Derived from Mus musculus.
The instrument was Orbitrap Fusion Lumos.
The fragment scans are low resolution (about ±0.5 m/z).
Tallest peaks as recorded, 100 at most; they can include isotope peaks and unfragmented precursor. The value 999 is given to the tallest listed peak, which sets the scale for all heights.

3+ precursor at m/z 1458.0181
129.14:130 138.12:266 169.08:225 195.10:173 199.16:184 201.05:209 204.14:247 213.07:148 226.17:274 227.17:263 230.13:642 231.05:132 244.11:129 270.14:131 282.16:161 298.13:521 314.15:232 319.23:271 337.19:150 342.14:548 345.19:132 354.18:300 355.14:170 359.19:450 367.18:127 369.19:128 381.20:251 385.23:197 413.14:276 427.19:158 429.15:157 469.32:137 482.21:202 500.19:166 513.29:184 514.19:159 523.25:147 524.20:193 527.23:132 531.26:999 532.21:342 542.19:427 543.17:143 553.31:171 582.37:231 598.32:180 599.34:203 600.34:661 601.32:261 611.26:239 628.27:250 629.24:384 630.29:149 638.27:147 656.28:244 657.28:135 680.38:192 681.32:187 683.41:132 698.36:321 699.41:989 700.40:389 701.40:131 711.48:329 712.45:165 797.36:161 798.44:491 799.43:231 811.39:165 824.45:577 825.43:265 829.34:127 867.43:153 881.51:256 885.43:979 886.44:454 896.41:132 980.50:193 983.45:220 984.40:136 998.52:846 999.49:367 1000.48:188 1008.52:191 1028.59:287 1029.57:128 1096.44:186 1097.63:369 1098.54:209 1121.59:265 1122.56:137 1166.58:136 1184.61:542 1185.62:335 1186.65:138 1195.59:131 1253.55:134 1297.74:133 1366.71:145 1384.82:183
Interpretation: none found
Observed mass: 4371.032 Da